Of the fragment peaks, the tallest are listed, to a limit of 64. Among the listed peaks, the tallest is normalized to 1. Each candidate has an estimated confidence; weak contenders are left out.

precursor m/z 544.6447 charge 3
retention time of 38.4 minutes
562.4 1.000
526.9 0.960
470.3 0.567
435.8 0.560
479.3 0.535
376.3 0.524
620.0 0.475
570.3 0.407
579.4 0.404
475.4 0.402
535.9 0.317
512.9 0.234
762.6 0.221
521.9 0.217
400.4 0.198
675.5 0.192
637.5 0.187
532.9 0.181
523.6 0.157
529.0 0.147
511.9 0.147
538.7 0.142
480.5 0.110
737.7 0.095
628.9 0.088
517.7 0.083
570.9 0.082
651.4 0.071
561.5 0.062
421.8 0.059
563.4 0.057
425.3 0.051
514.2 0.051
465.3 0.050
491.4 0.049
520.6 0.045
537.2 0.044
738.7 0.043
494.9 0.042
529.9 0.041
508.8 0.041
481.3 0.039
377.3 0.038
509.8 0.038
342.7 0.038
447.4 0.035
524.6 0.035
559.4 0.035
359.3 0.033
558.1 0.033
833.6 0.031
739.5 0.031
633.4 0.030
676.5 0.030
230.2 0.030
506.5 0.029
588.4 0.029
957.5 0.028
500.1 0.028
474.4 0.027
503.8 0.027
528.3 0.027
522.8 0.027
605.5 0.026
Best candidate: [TMT6plex]-IHGM[Oxidation]DASISVK[TMT6plex]
Match probability: 99%
Competing matches: nothing close
Molecular formula: C65[13C]8H124N16[15N]2O21S | Theoretical neutral mass: 1630.9118 Da | Precursor error: +0.3 ppm | Matched intensity: 72% | Bonds covered: 6 of 10 | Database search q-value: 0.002 | Protein's organism: Homo sapiens | Residues whose order the peaks leave open: I1-D5
Explained peaks: y1-NH3 359.3, y1 376.3, y1 13C 377.3, b5++ 400.4, b6++ 435.8, b7-H2O++ 470.3, y2 475.4, b7++ 479.3, b8-H2O++ 526.9, b8++ 535.9, precursor-H2O+++ 538.7, y3 562.4, y3 13C 563.4, b9-H2O++ 570.3, b9++ 579.4, b10-H2O++ 620.0, b10++ 628.9, y4 675.5, y4 13C 676.5, y5 762.6, y6 833.6, b7 957.5

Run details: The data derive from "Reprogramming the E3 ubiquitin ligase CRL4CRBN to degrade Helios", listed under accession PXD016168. Sample source (organism): Homo sapiens. The sample: run type: fraction series; strain: Jurkat; material: cells; health: T-cell acute lymphoblastic leukemia cell line; time: 4 hours; tmt channels: vehicle (DMSO) x3, ALV1 1 µM, ALV2 1 µM; fraction: 11. Enzyme: trypsin. Acquisition details: instrument Orbitrap Fusion Lumos, fragmentation CID. Fragment tolerance: 0.5 m/z.